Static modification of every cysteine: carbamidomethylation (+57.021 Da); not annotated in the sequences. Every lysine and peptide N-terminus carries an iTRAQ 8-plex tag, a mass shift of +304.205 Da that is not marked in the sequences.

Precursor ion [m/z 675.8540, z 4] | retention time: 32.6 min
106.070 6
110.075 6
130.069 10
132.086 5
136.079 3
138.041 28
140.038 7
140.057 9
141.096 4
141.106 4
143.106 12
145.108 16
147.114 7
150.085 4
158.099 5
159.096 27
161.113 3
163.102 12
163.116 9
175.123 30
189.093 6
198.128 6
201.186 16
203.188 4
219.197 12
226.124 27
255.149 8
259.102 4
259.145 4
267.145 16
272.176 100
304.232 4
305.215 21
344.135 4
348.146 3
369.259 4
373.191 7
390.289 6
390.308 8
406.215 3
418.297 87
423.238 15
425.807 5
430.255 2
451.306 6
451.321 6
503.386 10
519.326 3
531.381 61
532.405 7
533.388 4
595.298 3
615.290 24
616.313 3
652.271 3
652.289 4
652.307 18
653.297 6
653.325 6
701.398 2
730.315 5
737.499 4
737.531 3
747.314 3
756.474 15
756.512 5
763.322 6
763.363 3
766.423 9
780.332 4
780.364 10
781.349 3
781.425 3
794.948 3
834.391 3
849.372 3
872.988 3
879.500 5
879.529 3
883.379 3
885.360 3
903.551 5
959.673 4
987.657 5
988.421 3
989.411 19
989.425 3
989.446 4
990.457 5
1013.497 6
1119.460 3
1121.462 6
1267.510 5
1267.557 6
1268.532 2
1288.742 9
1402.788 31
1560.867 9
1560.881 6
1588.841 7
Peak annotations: 255.149 is y2-17 | 272.176 is y2 | 369.259 is b1^2+ | 425.807 is b2^2+ | 430.255 is b6^3+ | 615.290 is y5 | 730.315 is y6 | 737.499 is b1 | 794.948 is b8^2+ | 872.988 is b10^2+ | 959.673 is a3 | 987.657 is b3 | 1013.497 is y9 | 1288.742 is b6 | 1402.788 is b7 | 1560.867 is a8 | 1588.841 is b8
Candidate: KLHGEDNWVGLLDPMDPR - 0.99
Modifications: only the fixed ones
Calculated monoisotopic mass: 2699.4315 Da
Observed mass: 2699.387 Da
Stretches of unproven order: G4-D6, P14-D16, P17-R18

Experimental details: Source species: Arachis hypogaea. Experimental condition: run type: fraction series; material: shell; extract: high-pH reversed-phase peptide fraction; itraq channels: mixed treatment conditions. Cleaved with trypsin. Recorded on TripleTOF 5600.